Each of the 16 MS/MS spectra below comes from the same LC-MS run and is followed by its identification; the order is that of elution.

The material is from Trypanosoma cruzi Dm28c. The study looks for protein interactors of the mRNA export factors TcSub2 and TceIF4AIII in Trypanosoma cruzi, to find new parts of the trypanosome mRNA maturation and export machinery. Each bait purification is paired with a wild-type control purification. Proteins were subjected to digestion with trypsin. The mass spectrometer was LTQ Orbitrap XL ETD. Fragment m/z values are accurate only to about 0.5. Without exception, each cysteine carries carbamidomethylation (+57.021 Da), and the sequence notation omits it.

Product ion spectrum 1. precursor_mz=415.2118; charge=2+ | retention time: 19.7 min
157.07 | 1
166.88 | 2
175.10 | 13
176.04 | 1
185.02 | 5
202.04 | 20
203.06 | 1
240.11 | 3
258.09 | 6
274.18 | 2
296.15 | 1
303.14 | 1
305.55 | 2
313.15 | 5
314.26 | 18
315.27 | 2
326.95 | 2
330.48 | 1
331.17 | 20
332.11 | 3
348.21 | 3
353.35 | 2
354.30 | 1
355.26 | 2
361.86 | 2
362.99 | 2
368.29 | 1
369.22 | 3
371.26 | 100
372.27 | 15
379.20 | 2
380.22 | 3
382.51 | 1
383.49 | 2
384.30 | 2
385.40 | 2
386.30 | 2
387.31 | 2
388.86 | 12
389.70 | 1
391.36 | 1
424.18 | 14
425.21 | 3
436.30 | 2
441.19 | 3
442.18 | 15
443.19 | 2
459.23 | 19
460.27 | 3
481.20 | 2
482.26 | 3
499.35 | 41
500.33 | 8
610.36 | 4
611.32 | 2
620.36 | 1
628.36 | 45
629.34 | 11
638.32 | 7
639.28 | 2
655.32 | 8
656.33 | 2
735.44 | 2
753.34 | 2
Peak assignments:
371.26 → y3
628.36 → y5
499.35 → y4
331.17 → b3
202.04 → b2
459.23 → b4
314.26 → b3-NH3
442.18 → b4-NH3
372.27 → y3 M+1
175.10 → y1
629.34 → y5 M+1
655.32 → b6
500.33 → y4 M+1
638.32 → b6-NH3
313.15 → b3-H2O
185.02 → b2-NH3
610.36 → y5-H2O
460.27 → b4 M+1
441.19 → b4-H2O
482.26 → y4-NH3
443.19 → b4-NH3 M+1
274.18 → y2
656.33 → b6 M+1
639.28 → b6-NH3 M+1
Candidate: SNEQPVR
Reliability: 99%
Could also be: nothing close
Calculated mass: 828.4090 Da | Precursor mass error: +0.1 ppm | Matched intensity: 79%

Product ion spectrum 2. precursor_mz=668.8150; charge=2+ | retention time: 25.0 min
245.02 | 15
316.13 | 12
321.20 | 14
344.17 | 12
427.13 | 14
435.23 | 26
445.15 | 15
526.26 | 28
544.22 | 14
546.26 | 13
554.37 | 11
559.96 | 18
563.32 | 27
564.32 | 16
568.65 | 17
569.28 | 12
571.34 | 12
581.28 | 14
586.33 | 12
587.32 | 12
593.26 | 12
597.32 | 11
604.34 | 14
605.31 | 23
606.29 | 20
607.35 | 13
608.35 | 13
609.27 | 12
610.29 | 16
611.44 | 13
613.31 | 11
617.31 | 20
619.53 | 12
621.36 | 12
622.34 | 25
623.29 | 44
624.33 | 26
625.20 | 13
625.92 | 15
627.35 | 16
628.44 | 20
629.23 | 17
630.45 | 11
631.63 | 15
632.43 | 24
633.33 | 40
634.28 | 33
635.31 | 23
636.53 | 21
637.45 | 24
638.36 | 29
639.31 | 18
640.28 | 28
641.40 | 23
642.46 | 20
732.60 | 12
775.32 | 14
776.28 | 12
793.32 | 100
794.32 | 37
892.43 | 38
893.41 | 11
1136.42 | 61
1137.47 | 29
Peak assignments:
793.32 → y7
1136.42 → y10
892.43 → y8
794.32 → y7 M+1
1137.47 → y10 M+1
526.26 → b5-H2O
563.32 → y5
435.23 → y4
445.15 → b4
775.32 → y7-H2O
544.22 → b5
427.13 → b4-H2O
321.20 → y3
546.26 → y5-NH3
316.13 → b3
893.41 → y8 M+1
Candidate: TVDEVETQNSSK
Reliability: 99%
Could also be: nothing close
Calculated mass: 1335.6154 Da | Precursor mass error: +0.0 ppm | Matched intensity: 34%

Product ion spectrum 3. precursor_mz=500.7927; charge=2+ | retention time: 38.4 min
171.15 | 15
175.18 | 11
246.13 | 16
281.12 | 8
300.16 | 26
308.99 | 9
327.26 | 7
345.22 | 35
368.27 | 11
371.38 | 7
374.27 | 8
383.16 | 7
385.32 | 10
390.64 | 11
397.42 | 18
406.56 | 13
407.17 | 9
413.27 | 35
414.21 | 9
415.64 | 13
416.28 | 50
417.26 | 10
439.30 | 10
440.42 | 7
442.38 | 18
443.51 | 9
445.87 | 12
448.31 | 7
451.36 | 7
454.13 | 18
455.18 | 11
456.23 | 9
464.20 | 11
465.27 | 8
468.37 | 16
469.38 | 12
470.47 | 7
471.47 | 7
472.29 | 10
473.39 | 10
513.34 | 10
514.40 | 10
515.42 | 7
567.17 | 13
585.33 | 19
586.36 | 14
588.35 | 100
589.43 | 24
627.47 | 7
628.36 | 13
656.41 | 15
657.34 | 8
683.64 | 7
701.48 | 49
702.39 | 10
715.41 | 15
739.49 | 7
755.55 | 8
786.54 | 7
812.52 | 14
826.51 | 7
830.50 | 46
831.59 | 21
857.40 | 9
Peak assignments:
588.35 → y6
416.28 → y4
701.48 → y7
830.50 → y8
413.27 → b4
345.22 → y3
300.16 → b3
589.43 → y6 M+1
831.59 → y8 M+1
585.33 → b6
246.13 → y2
656.41 → b7
171.15 → b2
812.52 → y8-H2O
628.36 → a7
175.18 → y1
417.26 → y4 M+1
514.40 → b5
385.32 → a4
702.39 → y7 M+1
414.21 → b4 M+1
755.55 → b8
657.34 → b7 M+1
826.51 → b9
451.36 → y9++
327.26 → y3-H2O
Candidate: VAELTAAVAR
Reliability: 99%
Could also be: nothing close
Calculated mass: 999.5713 Da | Precursor mass error: -0.4 ppm | Matched intensity: 60%

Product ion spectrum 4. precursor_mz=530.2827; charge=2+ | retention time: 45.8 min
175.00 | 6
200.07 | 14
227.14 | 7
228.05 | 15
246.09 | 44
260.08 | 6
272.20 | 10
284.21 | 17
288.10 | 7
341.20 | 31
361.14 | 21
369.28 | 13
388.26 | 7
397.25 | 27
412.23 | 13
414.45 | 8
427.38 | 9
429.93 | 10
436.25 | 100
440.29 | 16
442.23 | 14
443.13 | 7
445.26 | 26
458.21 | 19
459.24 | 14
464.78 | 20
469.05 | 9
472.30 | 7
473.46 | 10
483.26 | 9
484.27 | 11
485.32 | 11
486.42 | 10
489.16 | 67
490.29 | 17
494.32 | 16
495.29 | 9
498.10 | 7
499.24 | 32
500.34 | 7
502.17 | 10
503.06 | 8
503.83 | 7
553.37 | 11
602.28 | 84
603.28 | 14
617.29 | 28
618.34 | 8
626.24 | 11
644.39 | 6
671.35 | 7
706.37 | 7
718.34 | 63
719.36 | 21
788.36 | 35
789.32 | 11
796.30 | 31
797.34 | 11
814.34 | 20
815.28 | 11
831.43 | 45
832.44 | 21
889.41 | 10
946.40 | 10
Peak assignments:
602.28 → y5
489.16 → y4
246.09 → y2
788.36 → y6
796.30 → b7-H2O
445.26 → y7++
361.14 → y3
814.34 → b7
458.21 → b4
490.29 → y4 M+1
440.29 → b4-H2O
228.05 → y2-H2O
603.28 → y5 M+1
789.32 → y6 M+1
815.28 → b7 M+1
553.37 → b5-H2O
889.41 → y7
272.20 → b3
946.40 → y8
671.35 → a6
472.30 → y4-NH3
175.00 → y1
Candidate: IGTWLQDAR
Reliability: 99%
Could also be: nothing close
Calculated mass: 1058.5509 Da | Precursor mass error: -0.0 ppm | Matched intensity: 41%

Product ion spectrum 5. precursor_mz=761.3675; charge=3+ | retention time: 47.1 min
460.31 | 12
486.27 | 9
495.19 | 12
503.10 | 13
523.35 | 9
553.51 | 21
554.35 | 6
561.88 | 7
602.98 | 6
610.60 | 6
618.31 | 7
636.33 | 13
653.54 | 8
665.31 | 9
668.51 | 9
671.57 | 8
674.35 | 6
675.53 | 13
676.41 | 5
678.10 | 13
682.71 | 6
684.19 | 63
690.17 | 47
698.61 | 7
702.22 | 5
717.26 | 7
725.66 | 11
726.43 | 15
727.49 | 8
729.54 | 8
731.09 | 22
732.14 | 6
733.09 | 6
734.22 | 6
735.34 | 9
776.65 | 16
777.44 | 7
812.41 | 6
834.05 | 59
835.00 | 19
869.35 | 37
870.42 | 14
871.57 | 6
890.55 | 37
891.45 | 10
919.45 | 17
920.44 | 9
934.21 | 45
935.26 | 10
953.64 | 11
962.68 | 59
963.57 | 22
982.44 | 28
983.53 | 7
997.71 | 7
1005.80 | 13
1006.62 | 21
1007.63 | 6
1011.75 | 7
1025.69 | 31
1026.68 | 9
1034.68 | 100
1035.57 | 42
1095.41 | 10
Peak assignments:
1034.68 → y20++
834.05 → y15++
962.68 → y18++
690.17 → y20+++
934.21 → y17++
890.55 → y16++
553.51 → y10++
776.65 → y14++
503.10 → b6 or y9++
675.53 → y12++
486.27 → y4
Candidate: DVGSGSLDTTEDTPGNHLPLTR
Reliability: 99%
Could also be: nothing close
Calculated mass: 2281.0822 Da | Precursor mass error: -0.7 ppm | Matched intensity: 39%

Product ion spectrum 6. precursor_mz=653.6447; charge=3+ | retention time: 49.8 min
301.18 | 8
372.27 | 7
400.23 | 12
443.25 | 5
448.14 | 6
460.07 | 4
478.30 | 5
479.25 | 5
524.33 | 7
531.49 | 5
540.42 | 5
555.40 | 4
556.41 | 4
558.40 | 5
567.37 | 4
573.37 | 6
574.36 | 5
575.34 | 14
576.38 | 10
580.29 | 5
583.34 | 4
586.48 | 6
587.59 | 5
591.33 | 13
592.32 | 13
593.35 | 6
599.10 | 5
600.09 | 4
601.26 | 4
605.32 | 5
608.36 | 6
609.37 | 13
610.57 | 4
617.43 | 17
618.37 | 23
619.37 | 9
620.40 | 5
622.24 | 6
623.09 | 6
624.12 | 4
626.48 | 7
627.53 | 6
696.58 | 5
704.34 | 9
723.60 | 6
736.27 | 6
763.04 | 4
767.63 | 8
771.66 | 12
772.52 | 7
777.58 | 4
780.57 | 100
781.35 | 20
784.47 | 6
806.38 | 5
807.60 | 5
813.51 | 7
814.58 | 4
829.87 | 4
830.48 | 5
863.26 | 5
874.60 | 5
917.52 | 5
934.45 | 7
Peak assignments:
780.57 → y15++
609.37 → y11++
400.23 → b4
704.34 → y6
301.18 → b3
Candidate: GGWVPASSDVEGLQQSDAR
Reliability: 90%
Could also be: nothing close
Calculated mass: 1957.9130 Da | Precursor mass error: -0.4 ppm | Matched intensity: 27%

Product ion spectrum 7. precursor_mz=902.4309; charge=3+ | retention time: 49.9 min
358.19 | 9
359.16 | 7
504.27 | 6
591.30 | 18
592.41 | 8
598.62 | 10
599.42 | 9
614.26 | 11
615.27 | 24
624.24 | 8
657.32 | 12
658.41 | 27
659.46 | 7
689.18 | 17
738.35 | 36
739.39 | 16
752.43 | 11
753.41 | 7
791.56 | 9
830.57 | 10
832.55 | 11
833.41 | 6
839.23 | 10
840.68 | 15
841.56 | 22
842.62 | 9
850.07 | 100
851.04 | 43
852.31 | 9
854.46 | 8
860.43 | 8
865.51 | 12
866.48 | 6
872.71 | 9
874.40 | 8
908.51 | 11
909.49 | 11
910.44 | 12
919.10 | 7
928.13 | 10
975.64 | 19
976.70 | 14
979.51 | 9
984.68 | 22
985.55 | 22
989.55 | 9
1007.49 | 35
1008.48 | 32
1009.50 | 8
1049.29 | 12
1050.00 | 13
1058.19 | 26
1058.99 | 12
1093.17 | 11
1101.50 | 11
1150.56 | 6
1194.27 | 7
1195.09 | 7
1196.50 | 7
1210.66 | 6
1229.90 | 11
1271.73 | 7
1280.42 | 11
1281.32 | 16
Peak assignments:
850.07 → b18++
738.35 → y7
1007.49 → y10
1058.19 → b22++
984.68 → b21++
975.64 → b21-H2O++
591.30 → y6
739.39 → y7 M+1
908.51 → y9
1101.50 → b23++
752.43 → b8
839.23 → b9
928.13 → b20++
989.55 → y10-H2O
624.24 → b6
592.41 → y6 M+1
1196.50 → b13
753.41 → b8 M+1
919.10 → b20-H2O++
1194.27 → b25++
504.27 → y5
Candidate: HAENTAGASGSNVDSSNVVGLFSNAATK
Reliability: 90%
Could also be: nothing close
Calculated mass: 2704.2689 Da | Precursor mass error: +0.7 ppm | Matched intensity: 42%

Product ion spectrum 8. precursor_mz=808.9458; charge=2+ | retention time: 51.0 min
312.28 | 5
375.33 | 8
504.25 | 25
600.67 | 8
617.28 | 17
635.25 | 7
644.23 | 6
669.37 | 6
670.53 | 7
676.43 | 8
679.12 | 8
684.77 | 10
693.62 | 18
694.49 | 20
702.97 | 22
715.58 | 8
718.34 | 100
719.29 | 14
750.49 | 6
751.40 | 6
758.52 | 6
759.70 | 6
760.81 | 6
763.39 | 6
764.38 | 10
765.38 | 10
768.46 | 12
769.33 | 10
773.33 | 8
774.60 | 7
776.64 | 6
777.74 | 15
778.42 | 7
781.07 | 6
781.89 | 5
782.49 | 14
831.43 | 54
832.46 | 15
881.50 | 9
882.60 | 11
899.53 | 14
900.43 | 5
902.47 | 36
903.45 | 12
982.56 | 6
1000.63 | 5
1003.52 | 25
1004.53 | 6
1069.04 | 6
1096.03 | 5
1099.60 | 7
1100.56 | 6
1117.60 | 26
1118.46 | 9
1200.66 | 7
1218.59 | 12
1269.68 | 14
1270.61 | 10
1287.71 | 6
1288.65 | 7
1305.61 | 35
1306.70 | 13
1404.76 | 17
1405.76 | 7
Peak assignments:
718.34 → y6
831.43 → y7
902.47 → y8
1305.61 → y12
1117.60 → y10
1003.52 → y9
504.25 → y4
702.97 → y13++
617.28 → y5
1404.76 → y13
832.46 → y7 M+1
719.29 → y6 M+1
899.53 → b9
1306.70 → y12 M+1
903.45 → y8 M+1
1218.59 → y11
768.46 → b8-H2O
881.50 → b9-H2O
1118.46 → y10 M+1
375.33 → y3
1200.66 → y11-H2O
1099.60 → y10-H2O
1288.65 → y12-NH3
1405.76 → y13 M+1
1287.71 → y12-H2O
1004.53 → y9 M+1
982.56 → b10-H2O
900.43 → b9 M+1
312.28 → b3
1000.63 → b10
Candidate: LVVSTNTAITLEEAR
Reliability: 99%
Could also be: nothing close
Calculated mass: 1615.8781 Da | Precursor mass error: -0.7 ppm | Matched intensity: 65%

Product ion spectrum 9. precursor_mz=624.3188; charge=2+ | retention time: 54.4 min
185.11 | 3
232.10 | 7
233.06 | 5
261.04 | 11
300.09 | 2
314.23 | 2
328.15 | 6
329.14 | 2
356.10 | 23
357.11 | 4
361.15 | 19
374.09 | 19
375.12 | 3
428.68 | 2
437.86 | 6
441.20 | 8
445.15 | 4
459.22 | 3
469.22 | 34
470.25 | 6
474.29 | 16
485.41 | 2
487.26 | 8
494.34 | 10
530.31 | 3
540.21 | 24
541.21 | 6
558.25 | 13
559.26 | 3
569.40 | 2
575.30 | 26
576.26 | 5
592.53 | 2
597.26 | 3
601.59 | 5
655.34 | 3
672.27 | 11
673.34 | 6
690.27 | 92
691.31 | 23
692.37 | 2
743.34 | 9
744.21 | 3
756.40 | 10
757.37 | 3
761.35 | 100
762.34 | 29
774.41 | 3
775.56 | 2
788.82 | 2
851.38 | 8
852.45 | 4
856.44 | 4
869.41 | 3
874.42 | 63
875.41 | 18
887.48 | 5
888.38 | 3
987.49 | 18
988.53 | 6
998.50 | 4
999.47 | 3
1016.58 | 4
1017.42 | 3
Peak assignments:
761.35 → y7
690.27 → y6
874.42 → y8
469.22 → b4-H2O
762.34 → y7 M+1
575.30 → y5
540.21 → b5-H2O
356.10 → b3-H2O
691.31 → y6 M+1
361.15 → y3
374.09 → b3
987.49 → y9
875.41 → y8 M+1
474.29 → y4
558.25 → b5
672.27 → y6-H2O
261.04 → b2
756.40 → b7-H2O
494.34 → y9++
743.34 → y7-H2O
487.26 → b4
232.10 → y2
437.86 → y8++
541.21 → b5-H2O M+1
887.48 → b8
576.26 → y5 M+1
998.50 → b9-H2O
1016.58 → b9
856.44 → y8-H2O
757.37 → b7-H2O M+1
744.21 → y7-H2O M+1
869.41 → b8-H2O
530.31 → a5
459.22 → a4
655.34 → b6-H2O
559.26 → b5 M+1
888.38 → b8 M+1
774.41 → b7
1017.42 → b9 M+1
999.47 → b9-H2O M+1
375.12 → b3 M+1
Candidate: EMILADTLEGR
Reliability: 99%
Could also be: nothing close
Calculated mass: 1246.6227 Da | Precursor mass error: +0.2 ppm | Matched intensity: 88%

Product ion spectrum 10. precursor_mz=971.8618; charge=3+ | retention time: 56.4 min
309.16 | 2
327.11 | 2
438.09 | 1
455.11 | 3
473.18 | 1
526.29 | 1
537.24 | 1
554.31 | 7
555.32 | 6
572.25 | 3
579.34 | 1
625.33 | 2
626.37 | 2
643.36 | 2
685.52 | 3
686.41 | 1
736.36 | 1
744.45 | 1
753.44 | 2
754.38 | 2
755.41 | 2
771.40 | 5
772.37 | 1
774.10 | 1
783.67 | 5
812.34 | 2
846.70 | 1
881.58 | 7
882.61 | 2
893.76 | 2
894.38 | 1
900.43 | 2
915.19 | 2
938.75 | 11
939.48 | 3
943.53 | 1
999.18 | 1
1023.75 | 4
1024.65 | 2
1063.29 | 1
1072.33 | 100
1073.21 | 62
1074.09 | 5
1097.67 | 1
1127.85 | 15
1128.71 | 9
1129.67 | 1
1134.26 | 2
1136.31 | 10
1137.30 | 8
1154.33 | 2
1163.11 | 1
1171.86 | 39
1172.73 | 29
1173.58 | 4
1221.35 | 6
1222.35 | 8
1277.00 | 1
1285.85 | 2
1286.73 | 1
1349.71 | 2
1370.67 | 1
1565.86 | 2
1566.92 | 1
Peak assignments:
1072.33 → y20++
1171.86 → y22++
938.75 → y17++
1136.31 → y21++
881.58 → y16++
554.31 → b5-H2O
1221.35 → y23++
771.40 → b7
783.67 → y14++
1023.75 → y19++
685.52 → y12++
455.11 → b4-H2O
572.25 → b5
939.48 → b9
643.36 → b6
1565.86 → y14
772.37 → b7 M+1
1566.92 → y14 M+1
Candidate: ESQQVAQPAVNPVPVPAPKPTEEFLLK
Reliability: 90%
Could also be: nothing close
Calculated mass: 2912.5648 Da | Precursor mass error: -0.4 ppm | Matched intensity: 51%

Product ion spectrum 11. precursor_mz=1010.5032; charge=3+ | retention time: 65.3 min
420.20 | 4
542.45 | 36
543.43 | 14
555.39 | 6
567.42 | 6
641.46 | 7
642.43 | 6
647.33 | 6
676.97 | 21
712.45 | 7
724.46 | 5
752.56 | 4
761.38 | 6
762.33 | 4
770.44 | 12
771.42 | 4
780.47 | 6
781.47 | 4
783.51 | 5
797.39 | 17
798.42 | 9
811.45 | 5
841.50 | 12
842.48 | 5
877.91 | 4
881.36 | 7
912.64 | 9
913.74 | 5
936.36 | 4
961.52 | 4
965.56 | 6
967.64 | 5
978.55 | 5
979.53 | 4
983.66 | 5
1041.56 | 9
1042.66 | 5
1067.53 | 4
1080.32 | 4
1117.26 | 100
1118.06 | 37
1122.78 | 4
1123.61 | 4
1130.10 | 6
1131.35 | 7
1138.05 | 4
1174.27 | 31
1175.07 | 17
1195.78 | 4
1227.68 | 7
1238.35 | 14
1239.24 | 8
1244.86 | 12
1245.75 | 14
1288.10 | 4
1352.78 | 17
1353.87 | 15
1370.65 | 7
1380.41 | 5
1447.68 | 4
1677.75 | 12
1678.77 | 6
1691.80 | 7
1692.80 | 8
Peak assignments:
1117.26 → y21++
542.45 → y5
1174.27 → y22++
676.97 → y13++
1352.78 → y13
797.39 → b7
1353.87 → y13 M+1
543.43 → y5 M+1
1238.35 → y23++
841.50 → y8
1677.75 → b15
1244.86 → b23++
770.44 → y7
1041.56 → y10
912.64 → y9
798.42 → b7 M+1
641.46 → y6
555.39 → b5
1678.77 → b15 M+1
842.48 → y8 M+1
913.74 → y9 M+1
1042.66 → y10 M+1
771.42 → y7 M+1
961.52 → y18-H2O++
Candidate: (+42.01)-STPQVQNPPVEDDEVPTLEAAEVPQVAK
Reliability: 90%
Could also be: nothing close
Calculated mass: 3028.4877 Da | Precursor mass error: +0.0 ppm | Matched intensity: 59%

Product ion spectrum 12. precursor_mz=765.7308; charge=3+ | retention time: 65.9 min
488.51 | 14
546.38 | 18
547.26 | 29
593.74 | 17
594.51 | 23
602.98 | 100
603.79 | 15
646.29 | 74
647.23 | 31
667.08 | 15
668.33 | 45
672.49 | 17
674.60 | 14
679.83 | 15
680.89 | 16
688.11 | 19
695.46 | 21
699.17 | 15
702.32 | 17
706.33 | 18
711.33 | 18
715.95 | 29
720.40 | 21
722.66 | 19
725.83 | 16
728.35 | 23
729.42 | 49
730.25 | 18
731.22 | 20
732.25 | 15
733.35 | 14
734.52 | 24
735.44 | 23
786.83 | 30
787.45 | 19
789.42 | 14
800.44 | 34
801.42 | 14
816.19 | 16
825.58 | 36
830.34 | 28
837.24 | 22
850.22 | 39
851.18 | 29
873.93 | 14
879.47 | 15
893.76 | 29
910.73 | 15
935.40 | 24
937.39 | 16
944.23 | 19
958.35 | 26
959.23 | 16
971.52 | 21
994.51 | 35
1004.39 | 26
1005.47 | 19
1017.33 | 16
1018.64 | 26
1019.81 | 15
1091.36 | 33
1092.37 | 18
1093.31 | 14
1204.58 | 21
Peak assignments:
602.98 → y12++
646.29 → b6 or y13++
850.22 → y8
825.58 → y16++
994.51 → y10
1091.36 → b10
547.26 → b5
1018.64 → b20++
1004.39 → b9
1204.58 → y12
1005.47 → b9 M+1
1092.37 → b10 M+1
546.38 → b10++
937.39 → y9
910.73 → y18++
679.83 → b13++
Candidate: (-17.03)-QHNIAVTAWSPLGSGYEAGILK
Reliability: 99%
Could also be: nothing close
Calculated mass: 2294.1695 Da | Precursor mass error: +0.5 ppm | Matched intensity: 34%

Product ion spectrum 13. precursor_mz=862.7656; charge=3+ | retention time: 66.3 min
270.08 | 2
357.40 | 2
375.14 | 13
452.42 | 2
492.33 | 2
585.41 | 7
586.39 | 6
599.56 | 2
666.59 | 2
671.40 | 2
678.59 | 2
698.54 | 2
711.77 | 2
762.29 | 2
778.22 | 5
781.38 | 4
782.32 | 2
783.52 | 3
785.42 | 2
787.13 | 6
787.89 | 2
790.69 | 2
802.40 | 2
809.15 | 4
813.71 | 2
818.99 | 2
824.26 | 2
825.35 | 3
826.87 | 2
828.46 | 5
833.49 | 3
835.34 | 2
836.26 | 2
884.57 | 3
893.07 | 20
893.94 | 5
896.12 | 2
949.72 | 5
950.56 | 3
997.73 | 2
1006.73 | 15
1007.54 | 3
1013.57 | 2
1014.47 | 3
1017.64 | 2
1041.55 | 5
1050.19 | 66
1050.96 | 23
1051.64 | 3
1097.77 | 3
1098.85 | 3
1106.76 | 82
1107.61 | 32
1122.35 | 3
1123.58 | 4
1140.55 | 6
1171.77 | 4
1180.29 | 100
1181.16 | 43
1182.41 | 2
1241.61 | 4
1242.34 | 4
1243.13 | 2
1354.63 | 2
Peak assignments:
1180.29 → y20++
1106.76 → y19++
1050.19 → y18++
893.07 → y15++
1006.73 → y17++
375.14 → b3
949.72 → y16++
781.38 → y6
1014.47 → b9-H2O
785.42 → b7-NH3
802.40 → b7
1354.63 → y11
782.32 → y6 M+1
Candidate: NLFISNLTESITDEDIKEEFTK
Reliability: 90%
Could also be: nothing close
Calculated mass: 2585.2748 Da | Precursor mass error: +0.0 ppm | Matched intensity: 57%

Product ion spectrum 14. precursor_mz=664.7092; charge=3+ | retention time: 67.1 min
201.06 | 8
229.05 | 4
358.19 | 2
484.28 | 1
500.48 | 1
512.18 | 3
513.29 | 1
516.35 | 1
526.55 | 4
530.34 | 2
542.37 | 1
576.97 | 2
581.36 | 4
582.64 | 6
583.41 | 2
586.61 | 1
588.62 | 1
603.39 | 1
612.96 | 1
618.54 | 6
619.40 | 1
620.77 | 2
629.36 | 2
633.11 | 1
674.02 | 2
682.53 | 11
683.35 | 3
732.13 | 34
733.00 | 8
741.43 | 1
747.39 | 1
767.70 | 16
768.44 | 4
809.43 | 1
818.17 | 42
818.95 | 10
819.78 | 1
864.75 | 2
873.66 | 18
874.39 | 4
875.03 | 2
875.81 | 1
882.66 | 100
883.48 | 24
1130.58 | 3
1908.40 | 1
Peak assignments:
882.66 → y16++
818.17 → y15++
732.13 → y13++
873.66 → y16-H2O++
767.70 → y14++
682.53 → y12++
201.06 → a2
526.55 → y9++
229.05 → b2
629.36 → b6
358.19 → b3
530.34 → b5
603.39 → y5
516.35 → y4
Candidate: DIETAVQALIVVHSQQLK
Reliability: 99%
Could also be: nothing close
Calculated mass: 1991.1051 Da | Precursor mass error: +0.3 ppm | Matched intensity: 70%

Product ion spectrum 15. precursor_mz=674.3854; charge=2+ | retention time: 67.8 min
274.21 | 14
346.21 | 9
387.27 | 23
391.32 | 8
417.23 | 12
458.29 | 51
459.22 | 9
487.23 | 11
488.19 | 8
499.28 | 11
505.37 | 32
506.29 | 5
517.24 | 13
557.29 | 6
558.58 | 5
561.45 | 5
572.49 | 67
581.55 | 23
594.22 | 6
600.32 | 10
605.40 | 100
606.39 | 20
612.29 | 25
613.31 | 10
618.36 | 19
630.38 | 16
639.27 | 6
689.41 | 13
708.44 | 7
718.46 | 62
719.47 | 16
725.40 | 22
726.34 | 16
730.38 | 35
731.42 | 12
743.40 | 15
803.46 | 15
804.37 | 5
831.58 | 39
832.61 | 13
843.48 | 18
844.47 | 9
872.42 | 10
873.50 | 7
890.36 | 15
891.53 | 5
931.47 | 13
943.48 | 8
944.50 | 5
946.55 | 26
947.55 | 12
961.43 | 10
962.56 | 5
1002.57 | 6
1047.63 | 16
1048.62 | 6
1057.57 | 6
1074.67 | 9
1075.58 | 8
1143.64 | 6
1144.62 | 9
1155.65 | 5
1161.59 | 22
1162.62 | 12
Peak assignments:
605.40 → y5
572.49 → y10-H2O++
718.46 → y6
458.29 → y4
831.58 → y7
946.55 → y8
612.29 → b6-H2O
387.27 → y3
581.55 → y10++
725.40 → b7-H2O
1161.59 → y10
606.39 → y5 M+1
1047.63 → y9
719.47 → y6 M+1
630.38 → b6
743.40 → b7
890.36 → b8
274.21 → y2
517.24 → b5
832.61 → y7 M+1
947.55 → y8 M+1
1162.62 → y10 M+1
499.28 → b5-H2O
872.42 → b8-H2O
961.43 → b9
1074.67 → b10
1144.62 → y10-NH3
459.22 → y4 M+1
943.48 → b9-H2O
1143.64 → y10-H2O
1057.57 → b10-NH3
1048.62 → y9 M+1
1155.65 → b11-H2O
962.56 → b9 M+1
891.53 → b8 M+1
Candidate: SVNTDLLFAIVR
Reliability: 99%
Could also be: nothing close
Calculated mass: 1346.7558 Da | Precursor mass error: +0.3 ppm | Matched intensity: 69%

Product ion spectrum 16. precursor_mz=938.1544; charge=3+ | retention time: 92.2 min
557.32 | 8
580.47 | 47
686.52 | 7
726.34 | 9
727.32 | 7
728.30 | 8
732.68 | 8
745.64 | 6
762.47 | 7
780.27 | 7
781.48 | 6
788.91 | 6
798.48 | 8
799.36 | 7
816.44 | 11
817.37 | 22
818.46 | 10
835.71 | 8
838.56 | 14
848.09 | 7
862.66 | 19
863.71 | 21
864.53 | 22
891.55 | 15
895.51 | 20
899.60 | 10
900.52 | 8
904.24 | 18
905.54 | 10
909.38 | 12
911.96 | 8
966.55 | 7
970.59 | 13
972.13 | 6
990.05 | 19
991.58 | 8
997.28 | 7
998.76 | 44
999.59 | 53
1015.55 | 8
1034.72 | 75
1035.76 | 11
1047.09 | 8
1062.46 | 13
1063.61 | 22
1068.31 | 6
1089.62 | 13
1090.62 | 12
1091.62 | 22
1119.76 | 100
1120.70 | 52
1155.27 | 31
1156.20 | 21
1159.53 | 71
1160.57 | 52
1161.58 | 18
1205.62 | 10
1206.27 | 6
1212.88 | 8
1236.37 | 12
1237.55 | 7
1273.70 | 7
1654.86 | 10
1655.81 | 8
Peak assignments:
1119.76 → y24++
1034.72 → y22++
1159.53 → y11
1160.57 → y11 M+1
580.47 → y11++
998.76 → y21++
1155.27 → y25++
990.05 → y21-H2O++
970.59 → y20++
1062.46 → y10
816.44 → b9
899.60 → y18++
1205.62 → y26++
835.71 → y16++
1015.55 → b12
686.52 → y13++
Candidate: ATETTAGIAGAAAGQLGVLPPPPGTEEHAK
Reliability: 90%
Could also be: nothing close
Calculated mass: 2811.4403 Da | Precursor mass error: +0.4 ppm | Matched intensity: 46%